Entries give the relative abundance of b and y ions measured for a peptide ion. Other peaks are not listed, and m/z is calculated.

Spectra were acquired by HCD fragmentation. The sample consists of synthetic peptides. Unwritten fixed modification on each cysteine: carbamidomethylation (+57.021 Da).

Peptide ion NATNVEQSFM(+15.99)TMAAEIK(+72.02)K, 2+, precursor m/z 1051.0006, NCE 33
```text
(147.113) 71 (y1)
(186.087) 76 (b2)
(287.135) 32 (b3)
(347.229) 100 (y2)
(401.178) 51 (b4)
(460.313) 38 (y3)
(500.246) 30 (b5)
(589.356) 28 (y4)
(660.393) 27 (y5)
(801.381) 21 (y13^2)
```

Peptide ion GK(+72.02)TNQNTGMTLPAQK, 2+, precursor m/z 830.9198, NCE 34
```text
(147.113) 8 (y1)
(258.145) 30 (b2)
(275.171) 9 (y2)
(346.208) 5 (y3)
(359.193) 8 (b3)
(443.261) 100 (y4)
(556.345) 7 (y5)
(657.393) 10 (y6)
(788.433) 4 (y7)
(845.455) 16 (y8)
(946.503) 10 (y9)
(1060.546) 10 (y10)
(1302.647) 5 (y12)
```

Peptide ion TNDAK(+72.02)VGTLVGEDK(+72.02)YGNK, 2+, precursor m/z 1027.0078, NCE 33
```text
(147.113) 8 (y1)
(216.098) 15 (b2)
(318.177) 17 (y3)
(331.125) 46 (b3)
(402.162) 30 (b4)
(481.241) 30 (y4)
(602.278) 29 (b5)
(681.357) 20 (y5)
(701.346) 9 (b6)
(796.384) 20 (y6)
(925.426) 10 (y7)
(982.448) 76 (y8)
(1081.516) 35 (y9)
(1194.600) 26 (y10)
(1295.648) 15 (y11)
(1352.669) 100 (y12)
(1451.738) 55 (y13)
(1651.854) 9 (y14)
(1722.891) 6 (y15)
```

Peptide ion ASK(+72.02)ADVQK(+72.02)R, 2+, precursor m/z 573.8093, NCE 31
```text
(159.076) 15 (b2)
(175.119) 54 (y1)
(359.193) 21 (b3)
(359.198) 21 (y5^2)
(375.235) 18 (y2)
(430.230) 5 (b4)
(494.775) 15 (y7^2)
(503.294) 21 (y3)
(538.291) 13 (y8^2)
(545.257) 3 (b5)
(602.362) 26 (y4)
(644.325) 1 (b6)
(717.389) 60 (y5)
(788.426) 100 (y6)
(972.500) 1 (b8)
(988.542) 8 (y7)
```

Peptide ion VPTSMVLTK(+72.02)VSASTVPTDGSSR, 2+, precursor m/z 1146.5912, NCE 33
```text
(175.119) 12 (y1)
(197.128) 7 (b2)
(298.176) 5 (b3)
(385.208) 5 (b4)
(406.204) 100 (y4)
(516.249) 44 (b5)
(615.317) 32 (b6)
(719.332) 93 (y7)
(728.401) 5 (b7)
(818.400) 8 (y8)
(829.449) 5 (b8)
(919.448) 14 (y9)
(1006.480) 24 (y10)
(1029.565) 5 (b9)
(1077.517) 29 (y11)
(1128.633) 6 (b10)
(1164.549) 97 (y12)
(1263.618) 66 (y13)
(1463.734) 27 (y14)
(1564.781) 44 (y15)
(1677.865) 33 (y16)
(1776.934) 11 (y17)
```

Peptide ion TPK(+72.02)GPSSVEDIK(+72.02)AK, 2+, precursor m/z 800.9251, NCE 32
```text
(147.113) 100 (y1)
(199.108) 31 (b2)
(218.150) 45 (y2)
(364.185) 9 (b7^2)
(399.224) 57 (b3)
(418.266) 32 (y3)
(456.245) 42 (b4)
(531.350) 32 (y4)
(535.754) 2 (b10^2)
(553.298) 8 (b5)
(573.306) 37 (y10^2)
(601.817) 5 (y11^2)
(640.330) 16 (b6)
(646.377) 40 (y5)
(692.354) 4 (b12^2)
(701.875) 12 (y12^2)
(750.401) 54 (y13^2)
(775.420) 28 (y6)
(826.430) 7 (b8)
(961.520) 12 (y8)
(1048.552) 13 (y9)
(1070.500) 8 (b10)
(1145.605) 51 (y10)
(1183.584) 12 (b11)
(1202.626) 96 (y11)
(1383.700) 7 (b12)
(1402.742) 10 (y12)
```

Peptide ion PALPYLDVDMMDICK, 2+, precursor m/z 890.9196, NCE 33
```text
(147.113) 6 (y1)
(169.097) 100 (b2)
(282.181) 24 (b3)
(307.143) 23 (y2)
(379.234) 4 (b4)
(420.228) 10 (y3)
(535.254) 8 (y4)
(542.297) 4 (b5)
(655.381) 1 (b6)
(666.295) 8 (y5)
(750.333) 10 (y12^2)
(797.335) 14 (y6)
(806.875) 2 (y13^2)
(912.362) 15 (y7)
(1011.431) 13 (y8)
(1115.544) 2 (b10)
(1126.458) 21 (y9)
(1239.542) 22 (y10)
(1402.605) 10 (y11)
(1499.658) 43 (y12)
(1612.742) 2 (y13)
```

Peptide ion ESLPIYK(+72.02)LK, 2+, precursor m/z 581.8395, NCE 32
```text
(147.113) 19 (y1)
(217.082) 39 (b2)
(260.197) 18 (y2)
(330.166) 4 (b3)
(417.260) 69 (y6^2)
(427.219) 1 (b4)
(460.313) 20 (y3)
(473.802) 1 (y7^2)
(623.376) 77 (y4)
(736.460) 23 (y5)
(833.513) 100 (y6)
(903.482) 1 (b7)
(946.597) 7 (y7)
(1033.629) 1 (y8)
```

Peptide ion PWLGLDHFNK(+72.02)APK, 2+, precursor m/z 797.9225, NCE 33
```text
(147.113) 29 (y1)
(244.166) 87 (y2)
(284.139) 100 (b2)
(315.203) 17 (y3)
(397.223) 15 (b3)
(454.245) 11 (b4)
(514.762) 5 (y8^2)
(540.767) 6 (b9^2)
(599.814) 11 (y10^2)
(629.362) 11 (y5)
(640.825) 6 (b10^2)
(656.356) 23 (y11^2)
(682.356) 9 (b6)
(749.396) 9 (y12^2)
(776.430) 15 (y6)
(913.489) 29 (y7)
(966.483) 13 (b8)
(1028.516) 25 (y8)
(1080.526) 10 (b9)
(1141.600) 9 (y9)
(1198.621) 48 (y10)
(1280.642) 16 (b10)
(1311.706) 39 (y11)
(1351.679) 31 (b11)
```

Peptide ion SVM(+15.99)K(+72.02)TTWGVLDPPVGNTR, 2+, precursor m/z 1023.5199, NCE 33
```text
(175.119) 6 (y1)
(187.108) 1 (b2)
(334.143) 5 (b3)
(447.231) 6 (y4)
(534.259) 3 (b4)
(643.352) 2 (y6)
(740.405) 100 (y7)
(855.432) 2 (y8)
(930.470) 1 (y16^2)
(968.516) 4 (y9)
(979.455) 3 (b8)
(1067.584) 2 (y10)
(1124.606) 7 (y11)
(1310.685) 4 (y12)
(1411.733) 4 (y13)
(1512.781) 3 (y14)
```

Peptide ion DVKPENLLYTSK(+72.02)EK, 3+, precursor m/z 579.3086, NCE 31
```text
(147.113) 15 (y1)
(215.103) 8 (b2)
(276.155) 15 (y2)
(282.155) 1 (y4^2)
(332.679) 1 (y5^2)
(342.172) 11 (b6^2)
(398.714) 5 (b7^2)
(414.211) 3 (y6^2)
(440.250) 4 (b4)
(470.753) 1 (y7^2)
(476.271) 17 (y3)
(563.304) 34 (y4)
(569.293) 6 (b5)
(587.311) 1 (b10^2)
(630.827) 1 (b11^2)
(664.351) 58 (y5)
(683.336) 62 (b6)
(761.412) 5 (y12^2)
(795.406) 1 (b13^2)
(796.420) 43 (b7)
(827.415) 100 (y6)
(909.504) 11 (b8)
(940.499) 14 (y7)
(1393.721) 2 (y11)
```

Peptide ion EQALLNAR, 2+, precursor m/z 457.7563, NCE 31
```text
(175.119) 17 (y1)
(237.145) 2 (y4^2)
(246.156) 12 (y2)
(258.108) 13 (b2)
(293.687) 3 (y5^2)
(329.146) 7 (b3)
(360.199) 50 (y3)
(442.230) 1 (b4)
(473.283) 100 (y4)
(555.314) 1 (b5)
(586.367) 41 (y5)
(657.404) 95 (y6)
(669.357) 1 (b6)
(785.463) 1 (y7)
```